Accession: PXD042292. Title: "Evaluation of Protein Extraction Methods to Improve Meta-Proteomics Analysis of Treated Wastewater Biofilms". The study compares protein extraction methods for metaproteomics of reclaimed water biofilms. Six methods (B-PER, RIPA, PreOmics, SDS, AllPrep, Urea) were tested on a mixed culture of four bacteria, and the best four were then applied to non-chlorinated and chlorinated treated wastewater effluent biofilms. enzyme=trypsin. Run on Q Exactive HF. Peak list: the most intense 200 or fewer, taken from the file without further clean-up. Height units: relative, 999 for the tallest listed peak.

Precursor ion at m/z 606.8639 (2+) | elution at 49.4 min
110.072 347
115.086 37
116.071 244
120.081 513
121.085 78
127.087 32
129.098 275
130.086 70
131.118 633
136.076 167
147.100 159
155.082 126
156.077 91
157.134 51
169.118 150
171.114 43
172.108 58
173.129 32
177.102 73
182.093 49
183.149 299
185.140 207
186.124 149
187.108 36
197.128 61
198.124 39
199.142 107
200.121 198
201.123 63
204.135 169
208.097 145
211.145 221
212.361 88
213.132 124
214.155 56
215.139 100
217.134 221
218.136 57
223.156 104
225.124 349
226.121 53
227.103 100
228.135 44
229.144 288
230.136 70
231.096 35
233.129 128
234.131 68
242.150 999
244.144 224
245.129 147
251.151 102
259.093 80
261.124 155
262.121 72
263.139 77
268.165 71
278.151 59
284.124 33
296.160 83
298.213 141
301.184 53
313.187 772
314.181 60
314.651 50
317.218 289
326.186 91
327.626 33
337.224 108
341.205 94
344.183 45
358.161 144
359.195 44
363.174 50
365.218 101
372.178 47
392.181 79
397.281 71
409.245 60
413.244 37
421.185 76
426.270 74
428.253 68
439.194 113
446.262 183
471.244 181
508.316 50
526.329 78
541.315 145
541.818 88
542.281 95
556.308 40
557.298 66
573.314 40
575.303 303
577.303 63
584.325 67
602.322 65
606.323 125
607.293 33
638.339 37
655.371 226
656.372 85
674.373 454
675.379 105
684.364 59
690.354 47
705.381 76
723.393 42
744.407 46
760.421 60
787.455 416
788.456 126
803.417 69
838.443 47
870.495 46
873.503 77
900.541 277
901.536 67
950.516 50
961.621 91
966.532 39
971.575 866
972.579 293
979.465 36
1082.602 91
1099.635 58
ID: IQAIIVEELGK - 0.99
PTMs: none | Precursor mass error: +0.6 ppm | Share of listed intensity explained: 42% | Bond coverage: 9 of 10 | Taxon: Enterococcus faecalis
Ion assignments:
130.086  y1-NH3
186.124  y2-H2O
187.108  y2-NH3
204.135  y2
214.155  a2
225.124  b2-NH3
242.150  b2
296.160  b3-NH3
298.213  int(AII)
313.187  b3
317.218  y3
358.161  int(VEE)
372.178  int(EEL)
397.281  int(AIIV)
409.245  b4-NH3
426.270  b4
428.253  y4-H2O
446.262  y4
471.244  int(IVEE)
541.315  y10-H2O 2+
541.818  y10-H2O 2+ isotope
557.298  y5-H2O
575.303  y5
674.373  y6
675.379  y6 isotope
787.455  y7
788.456  y7 isotope
900.541  y8
971.575  y9
972.579  y9 isotope
1082.602  y10-NH3
1099.635  y10